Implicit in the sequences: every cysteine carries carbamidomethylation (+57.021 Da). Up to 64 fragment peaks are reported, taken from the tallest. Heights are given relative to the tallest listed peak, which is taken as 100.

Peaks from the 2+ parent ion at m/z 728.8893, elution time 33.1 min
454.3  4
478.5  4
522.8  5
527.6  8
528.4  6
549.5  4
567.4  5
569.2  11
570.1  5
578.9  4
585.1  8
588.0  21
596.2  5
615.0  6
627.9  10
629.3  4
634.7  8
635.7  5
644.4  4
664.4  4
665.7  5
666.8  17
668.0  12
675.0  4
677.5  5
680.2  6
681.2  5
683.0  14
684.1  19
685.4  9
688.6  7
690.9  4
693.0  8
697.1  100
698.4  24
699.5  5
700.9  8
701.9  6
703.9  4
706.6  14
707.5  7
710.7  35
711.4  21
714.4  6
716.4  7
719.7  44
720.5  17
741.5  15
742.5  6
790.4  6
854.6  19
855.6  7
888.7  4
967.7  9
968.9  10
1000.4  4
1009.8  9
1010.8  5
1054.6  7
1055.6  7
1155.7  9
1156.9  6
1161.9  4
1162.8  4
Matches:
#1 TTVTSLIGDM[Oxidation]FKK	very high, 99%
PTMs: oxidation on M10; Monoisotopic mass: 1455.7643 Da; Mass error: -0.2 ppm; Bonds covered: 7 of 12; Order not fixed by the main ion series: G8-D9, M10-K13
Labelled peaks: 719.7 [precursor-18^2]; 854.6 [y7]; 741.5 [y6]; 627.9 [y11^2]; 1155.7 [y10]; 967.7 [y8]; 855.6 [y7 M+1]; 716.4 [b7]; 1054.6 [y9]; 742.5 [y6 M+1]; 1156.9 [y10 M+1]; 888.7 [b9]

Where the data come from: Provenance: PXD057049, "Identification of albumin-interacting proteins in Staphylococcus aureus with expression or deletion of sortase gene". The sample analysed here came from Staphylococcus aureus. Sample conditions: genotype: srtA deletion; treatment: albumin bait; extract: albumin pull-down. The protease here was trypsin. Instrument and fragmentation method: LTQ Orbitrap Elite, CID. Fragment tolerance: 0.5 m/z.